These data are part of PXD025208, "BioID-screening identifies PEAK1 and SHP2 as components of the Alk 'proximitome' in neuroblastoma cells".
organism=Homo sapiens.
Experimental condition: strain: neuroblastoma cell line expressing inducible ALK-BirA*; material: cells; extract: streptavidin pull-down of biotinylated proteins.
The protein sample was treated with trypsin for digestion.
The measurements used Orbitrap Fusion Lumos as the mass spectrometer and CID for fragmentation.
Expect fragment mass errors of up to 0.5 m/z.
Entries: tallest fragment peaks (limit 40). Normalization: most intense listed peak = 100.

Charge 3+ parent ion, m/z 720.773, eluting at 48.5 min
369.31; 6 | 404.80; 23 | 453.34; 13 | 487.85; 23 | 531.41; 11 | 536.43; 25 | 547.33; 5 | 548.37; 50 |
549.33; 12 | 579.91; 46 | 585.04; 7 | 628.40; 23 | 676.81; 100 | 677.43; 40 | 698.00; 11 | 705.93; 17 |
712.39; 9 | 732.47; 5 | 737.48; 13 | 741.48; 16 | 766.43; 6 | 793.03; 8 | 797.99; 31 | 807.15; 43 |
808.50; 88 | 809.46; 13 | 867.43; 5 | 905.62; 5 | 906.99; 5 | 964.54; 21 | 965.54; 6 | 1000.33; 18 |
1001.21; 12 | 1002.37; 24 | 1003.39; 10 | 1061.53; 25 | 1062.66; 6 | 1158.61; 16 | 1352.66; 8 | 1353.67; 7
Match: (+304.21)-K(+304.21)APPPPPTSMPK(+304.21) (prob. 0.99)
PTMs: a TMTpro tag on the N-terminus, a TMTpro tag on K1 and a TMTpro tag on K12; Elemental formula: C81[13C]21H169N17[15N]6O24S; Calculated monoisotopic mass: 2159.2958 Da; Matched intensity: 76%; Cleavages seen: 10 of 11; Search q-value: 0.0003; Taxon: Homo sapiens; Neutral mass: 2159.297 Da; Stretches of unproven order: P11-K12
Fragment ions: y10++ (676.81), b2 (808.50), y2 (548.37), y8++ (579.91), b10++ (807.15), b10-H2O++ (797.99), y7 (1061.53), b2++ (404.80), y9++ (628.40), y6 (964.54), y8 (1158.61), b9++ (741.48), b2 M+1 (809.46), b3++ (453.34), b1 (737.48), y2 M+1 (549.33), b8++ (698.00), y7++ (531.41), y11++ (712.39), y10 (1352.66), y10 M+1 (1353.67), y7 M+1 (1062.66), y4 (766.43), b1++ (369.31), y6 M+1 (965.54), y5 (867.43), b9-H2O++ (732.47), b3 (905.62)